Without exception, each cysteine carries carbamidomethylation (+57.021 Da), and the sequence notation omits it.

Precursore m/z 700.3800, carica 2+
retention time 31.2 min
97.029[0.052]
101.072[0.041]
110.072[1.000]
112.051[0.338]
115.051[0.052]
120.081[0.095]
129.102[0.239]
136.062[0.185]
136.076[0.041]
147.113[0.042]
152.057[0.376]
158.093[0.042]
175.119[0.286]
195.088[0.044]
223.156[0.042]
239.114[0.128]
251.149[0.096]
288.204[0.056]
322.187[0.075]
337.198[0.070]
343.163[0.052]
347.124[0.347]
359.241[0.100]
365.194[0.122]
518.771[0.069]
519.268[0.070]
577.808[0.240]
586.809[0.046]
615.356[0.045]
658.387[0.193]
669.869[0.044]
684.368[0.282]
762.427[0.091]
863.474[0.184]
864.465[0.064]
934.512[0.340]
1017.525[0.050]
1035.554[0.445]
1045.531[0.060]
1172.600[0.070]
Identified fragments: immonium Q = 101.072; immonium H = 110.072; b1 = 115.051; immonium F = 120.081; y1-NH3 = 158.093; y1 = 175.119; internal LH-CO = 223.156; internal HT = 239.114; internal LH = 251.149; a3 = 337.198; b3 = 365.194; b5-H2O = 519.268; y10-H2O^2 = 577.808; y10^2 = 586.809; y5 = 615.356; y6 = 762.427; y7 = 863.474; y8 = 934.512; y9 = 1035.554
Best match: [+43.0058]-ALHTATFQALQR
Reliability: fairly confident
Chemical formula: C61H98N20O18
Mass error: +6.2 ppm
Matched intensity: 55%
Cleavages seen: 8 of 11
Observed mass: 1398.745 Da
Order not shown by the fragments: Q8-Q11

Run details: Taxonomy: Homo sapiens. Conditions of this sample: material: lung tissue; clinical group: lung squamous cell carcinoma tumor; method: label-free LC-MS/MS, Q Exactive, basic reversed-phase fractionation; fraction: bRPLC fraction 05. Protein digestion was performed with trypsin. The peptide ions were fragmented by HCD.